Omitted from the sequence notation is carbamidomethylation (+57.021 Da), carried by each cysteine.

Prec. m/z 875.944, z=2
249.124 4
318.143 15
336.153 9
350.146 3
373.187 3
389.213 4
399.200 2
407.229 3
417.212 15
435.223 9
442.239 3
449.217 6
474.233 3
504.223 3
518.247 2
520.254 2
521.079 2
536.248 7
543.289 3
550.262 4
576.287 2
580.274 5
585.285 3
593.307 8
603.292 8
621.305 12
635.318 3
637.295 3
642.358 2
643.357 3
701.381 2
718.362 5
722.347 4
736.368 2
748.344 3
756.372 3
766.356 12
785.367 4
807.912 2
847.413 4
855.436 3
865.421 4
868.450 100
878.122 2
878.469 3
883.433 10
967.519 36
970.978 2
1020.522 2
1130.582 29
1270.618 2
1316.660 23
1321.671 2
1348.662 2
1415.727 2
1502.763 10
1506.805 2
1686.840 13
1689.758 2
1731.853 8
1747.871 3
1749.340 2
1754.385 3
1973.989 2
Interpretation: TFSVWYVPEVTGTHK
Confidence: confident, 99%
Mods: none | Calculated mass: 1749.8726 Da | Cleavages seen: 9 of 14 | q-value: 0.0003 | Protein match: Filamin-A (Flna, Q8BTM8) | Protein's organism: Mus musculus
Assigned peaks:
868.450: y8
967.519: y9
1130.582: y10
1316.660: y11
417.212: b4-H2O
318.143: b3-H2O
621.305: b5
766.356: b6-H2O
883.433: b7
1502.763: y13
336.153: b3
435.223: b4
593.307: a5
603.292: b5-H2O
536.248: internal-SVWY
449.217: internal-VWY
865.421: b7-H2O
249.124: b2
407.229: a4
442.239: y4
373.187: internal-SVW
585.285: internal-PEVTGT
543.289: y5
855.436: a7
642.358: y6
1415.727: y12
520.254: internal-FSVW
1348.662: b12-H2O

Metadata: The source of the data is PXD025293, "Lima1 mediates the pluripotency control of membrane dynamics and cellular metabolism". Organism of origin: Mus musculus. Recorded for this sample: treatment: proximity-dependent biotinylation of Lima1 interactors; extract: anti-biotin antibody enrichment of biotinylated peptides. Protein cleavage by trypsin. MS used: timsTOF Pro. Fragment m/z values are singly charged equivalents where a charge could be assigned, and as recorded otherwise.